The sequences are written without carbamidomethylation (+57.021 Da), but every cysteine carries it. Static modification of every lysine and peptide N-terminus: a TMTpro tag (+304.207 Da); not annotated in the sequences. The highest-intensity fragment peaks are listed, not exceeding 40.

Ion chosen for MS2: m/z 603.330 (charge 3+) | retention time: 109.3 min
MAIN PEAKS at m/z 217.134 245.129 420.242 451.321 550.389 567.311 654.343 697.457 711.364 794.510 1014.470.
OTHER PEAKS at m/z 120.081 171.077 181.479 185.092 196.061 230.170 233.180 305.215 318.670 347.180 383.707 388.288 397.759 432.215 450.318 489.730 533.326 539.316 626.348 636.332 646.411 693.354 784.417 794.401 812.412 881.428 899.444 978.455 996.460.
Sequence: DFSGTSDPFVK (99%)
Modifications: only the fixed ones; Formula: C70[13C]14H128N14[15N]4O25; Calculated monoisotopic mass: 1806.9649 Da; Backbone bonds with an ion: 10 of 10; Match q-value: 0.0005
Peak assignments:
y(1)	451.321
y(2)	550.389
y(3)	697.457
y(4)	794.510
y(4)++	397.759
b(1)	420.242
b(2)	567.311
b(3)	654.343
b(4)	711.364
b(5)	812.412
b(6)	899.444
b(7)	1014.470
b(3)-H2O	636.332
b(4)-H2O	693.354
b(5)-H2O	794.401
b(6)-H2O	881.428
b(7)-H2O	996.460
a(2)	539.316
a(3)	626.348
a(5)	784.417
internal PF-CO	217.134
internal PF	245.129
imm. F	120.081
whole tag	305.215

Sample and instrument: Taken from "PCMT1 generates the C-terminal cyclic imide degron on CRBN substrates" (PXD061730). Species in the dataset: Homo sapiens and Mus musculus. Experimental condition: run type: fraction series; material: hippocampus; tmt channels: wild type and Crbn knockout mice (4 each); fraction: 7. The proteins underwent trypsin digestion. Spectra were acquired by HCD fragmentation; the instrument was Orbitrap Eclipse.